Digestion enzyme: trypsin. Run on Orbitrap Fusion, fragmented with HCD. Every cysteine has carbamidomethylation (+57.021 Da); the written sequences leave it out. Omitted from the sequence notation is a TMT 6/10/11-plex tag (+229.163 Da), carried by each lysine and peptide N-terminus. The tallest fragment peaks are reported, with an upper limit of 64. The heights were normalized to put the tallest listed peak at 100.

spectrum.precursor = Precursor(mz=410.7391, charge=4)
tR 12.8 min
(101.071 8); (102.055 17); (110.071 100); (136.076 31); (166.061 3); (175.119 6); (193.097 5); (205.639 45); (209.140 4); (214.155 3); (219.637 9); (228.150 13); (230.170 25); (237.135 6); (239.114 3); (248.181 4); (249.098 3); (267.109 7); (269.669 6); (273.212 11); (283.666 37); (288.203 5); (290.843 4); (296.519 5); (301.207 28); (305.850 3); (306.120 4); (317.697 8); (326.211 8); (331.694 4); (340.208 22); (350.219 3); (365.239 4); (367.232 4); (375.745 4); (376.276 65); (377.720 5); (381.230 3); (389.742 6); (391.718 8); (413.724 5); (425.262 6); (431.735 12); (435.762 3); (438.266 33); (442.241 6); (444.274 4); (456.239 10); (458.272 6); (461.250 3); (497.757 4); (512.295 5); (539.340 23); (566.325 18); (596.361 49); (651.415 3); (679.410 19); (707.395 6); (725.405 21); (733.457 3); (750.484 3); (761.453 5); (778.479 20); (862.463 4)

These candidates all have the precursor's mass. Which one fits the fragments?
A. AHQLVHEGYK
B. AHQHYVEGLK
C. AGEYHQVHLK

Option: A; peptide: AHQLVHEGYK.

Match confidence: firm
Annotated peaks:
376.276,y1
539.340,y2
596.361,y3
725.405,y4
862.463,y5
431.735,y5²⁺
301.207,b1
438.266,b2
219.637,b2²⁺
566.325,b3
283.666,b3²⁺
679.410,b4
340.208,b4²⁺
778.479,b5
389.742,b5²⁺
458.272,b6²⁺
305.850,b6³⁺
707.395,y4-H2O
331.694,b4-NH3²⁺
761.453,b5-NH3
381.230,b5-NH3²⁺
273.212,a1
651.415,a4
750.484,a5
209.140,int(VH-CO)
237.135,int(VH)
239.114,int(HE-CO)
249.098,int(HE-H2O)
267.109,int(HE)
350.219,int(LVH)
101.071,imm. Q
102.055,imm. E
110.071,imm. H
136.076,imm. Y
230.170,cleaved tag